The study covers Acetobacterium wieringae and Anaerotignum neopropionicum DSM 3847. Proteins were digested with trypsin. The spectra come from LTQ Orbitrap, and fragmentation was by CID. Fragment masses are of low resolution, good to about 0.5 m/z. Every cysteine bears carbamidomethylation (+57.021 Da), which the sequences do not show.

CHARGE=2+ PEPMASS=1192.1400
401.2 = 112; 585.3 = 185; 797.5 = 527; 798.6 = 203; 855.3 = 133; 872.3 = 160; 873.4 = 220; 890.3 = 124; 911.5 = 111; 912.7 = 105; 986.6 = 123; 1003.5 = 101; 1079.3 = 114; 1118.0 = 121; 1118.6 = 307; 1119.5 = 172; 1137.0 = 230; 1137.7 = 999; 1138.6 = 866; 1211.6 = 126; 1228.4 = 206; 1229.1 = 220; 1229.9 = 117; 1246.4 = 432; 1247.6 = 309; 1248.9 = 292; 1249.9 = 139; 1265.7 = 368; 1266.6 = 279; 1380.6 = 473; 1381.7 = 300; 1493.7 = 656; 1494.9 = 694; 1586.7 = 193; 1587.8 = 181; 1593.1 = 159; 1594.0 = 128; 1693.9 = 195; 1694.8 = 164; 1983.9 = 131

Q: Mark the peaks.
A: {"y3 +LLR": 401.2, "y5 +AI": 585.3, "y7 +PD": 797.5, "y8 +N": 911.5, "y10 +PE": 1137.7, "y11 +Q": 1265.7, "y12 +D": 1380.6, "y13 +L": 1493.7, "y14 +V": 1593.1, "y15 +T": 1693.9, "y19^2": 1079.3, "b8": 890.3, "b9 +L": 1003.5, "b10 +D": 1118.6, "b11 +Q": 1246.4, "b14 +PEN": 1586.7, "b8-H2O": 872.3, "b8-NH3": 873.4, "b9-NH3": 986.6, "b11-H2O": 1228.4, "y7+i": 798.6, "b10+i": 1119.5, "y10+i": 1138.6, "b11+i": 1247.6, "y11+i": 1266.6, "y12+i": 1381.7, "b14+i": 1587.8, "y14+i": 1594.0, "y15+i": 1694.8}

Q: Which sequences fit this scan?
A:
  LLGENYTVLDQPENPDAILLR (fairly high)

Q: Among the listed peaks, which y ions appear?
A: y3, y5, y7, y8, y10, y11, y12, y13, y14, y15 and y19.